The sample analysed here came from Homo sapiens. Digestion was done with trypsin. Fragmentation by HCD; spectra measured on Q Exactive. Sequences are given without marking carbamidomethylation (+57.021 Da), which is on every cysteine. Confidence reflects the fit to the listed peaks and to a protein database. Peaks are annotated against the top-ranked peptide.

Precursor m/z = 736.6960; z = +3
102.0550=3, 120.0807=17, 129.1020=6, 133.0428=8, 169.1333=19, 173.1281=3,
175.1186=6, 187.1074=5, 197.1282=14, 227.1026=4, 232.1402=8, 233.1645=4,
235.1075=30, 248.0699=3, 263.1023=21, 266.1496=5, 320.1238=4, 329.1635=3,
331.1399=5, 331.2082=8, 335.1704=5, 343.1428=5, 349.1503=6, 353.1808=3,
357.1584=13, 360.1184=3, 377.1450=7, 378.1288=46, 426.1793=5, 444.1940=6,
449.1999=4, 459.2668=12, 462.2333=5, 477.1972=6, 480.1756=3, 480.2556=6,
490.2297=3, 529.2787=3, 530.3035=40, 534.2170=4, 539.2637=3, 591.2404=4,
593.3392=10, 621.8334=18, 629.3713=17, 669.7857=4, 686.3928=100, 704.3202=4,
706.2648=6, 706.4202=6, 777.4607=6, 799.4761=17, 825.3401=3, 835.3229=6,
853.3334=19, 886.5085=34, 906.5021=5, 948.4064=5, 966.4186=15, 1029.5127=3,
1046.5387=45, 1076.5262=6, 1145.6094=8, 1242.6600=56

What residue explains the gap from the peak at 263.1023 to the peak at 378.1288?
Spacing 115.0265 -> aspartate (D), residue mass 115.0269.

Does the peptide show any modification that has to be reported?
No modifications to list.

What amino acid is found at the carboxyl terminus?
The residue is arginine (R).

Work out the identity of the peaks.
- 175.1186: y1
- 232.1402: y2
- 331.2082: y3
- 459.2668: y4
- 530.3035: y5
- 629.3713: y6
- 686.3928: y7
- 799.4761: y8
- 886.5085: y9
- 1046.5387: y10
- 1145.6094: y11
- 1242.6600: y12
- 621.8334: y12^2
- 263.1023: b2
- 378.1288: b3
- 477.1972: b4
- 534.2170: b5
- 706.2648: b7
- 853.3334: b8
- 966.4186: b9
- 1029.5127: y10-NH3
- 360.1184: b3-H2O
- 835.3229: b8-H2O
- 948.4064: b9-H2O
- 235.1075: a2
- 449.1999: a4
- 825.3401: a8
- 169.1333: internal PV-CO
- 197.1282: internal PV
- 248.0699: internal CS
- 320.1238: internal DGF
- 357.1584: internal PVC
- 377.1450: internal GDGF
- 120.0807: imm. F
- 133.0428: imm. C(cam)

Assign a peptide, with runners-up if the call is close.
DFDVGDGFIPVCSLGVAQVGR 99%

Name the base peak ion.
m/z 686.3928 corresponds to y7, i.e. the last 7 residues (GVAQVGR), charge 1+.

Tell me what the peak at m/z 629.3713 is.
That's y6 at m/z 629.3713, in other words the last 6 residues (VAQVGR), charge 1+.